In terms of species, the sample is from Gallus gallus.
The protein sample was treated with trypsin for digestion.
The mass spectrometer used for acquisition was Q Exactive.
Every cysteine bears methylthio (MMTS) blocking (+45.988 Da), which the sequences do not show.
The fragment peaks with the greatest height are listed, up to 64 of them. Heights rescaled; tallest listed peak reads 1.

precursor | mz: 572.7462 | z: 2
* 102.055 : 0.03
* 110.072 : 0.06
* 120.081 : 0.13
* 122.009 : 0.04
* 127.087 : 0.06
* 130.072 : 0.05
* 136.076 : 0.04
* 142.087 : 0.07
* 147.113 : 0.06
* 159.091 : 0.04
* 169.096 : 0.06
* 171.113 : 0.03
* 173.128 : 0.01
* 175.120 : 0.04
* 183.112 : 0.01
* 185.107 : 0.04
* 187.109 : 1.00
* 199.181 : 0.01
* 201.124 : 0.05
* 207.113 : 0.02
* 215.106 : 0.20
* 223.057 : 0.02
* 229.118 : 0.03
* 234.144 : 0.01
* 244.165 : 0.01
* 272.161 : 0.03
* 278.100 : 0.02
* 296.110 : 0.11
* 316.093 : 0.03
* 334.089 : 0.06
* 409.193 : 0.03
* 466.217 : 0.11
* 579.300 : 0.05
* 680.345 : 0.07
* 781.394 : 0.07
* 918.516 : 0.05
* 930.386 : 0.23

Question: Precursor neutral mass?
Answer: Take the m/z, subtract 1.00728, multiply what remains by 2, and you get 1143.478 Da.

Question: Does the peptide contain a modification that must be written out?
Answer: Negative.

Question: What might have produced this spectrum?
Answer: DVCTTLGLCK, 99%

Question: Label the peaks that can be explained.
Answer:
187.11: a2
930.39: y8
215.11: b2
296.11: y2
466.22: y4
781.39: y7
680.35: y6
147.11: y1
579.30: y5
409.19: y3
272.16: internal TLG
171.11: internal LG
278.10: y2-H2O

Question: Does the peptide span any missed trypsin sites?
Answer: Missed sites: 0.

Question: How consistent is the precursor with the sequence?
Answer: The calculated m/z comes out at 572.7471, for an error of -1.6 ppm.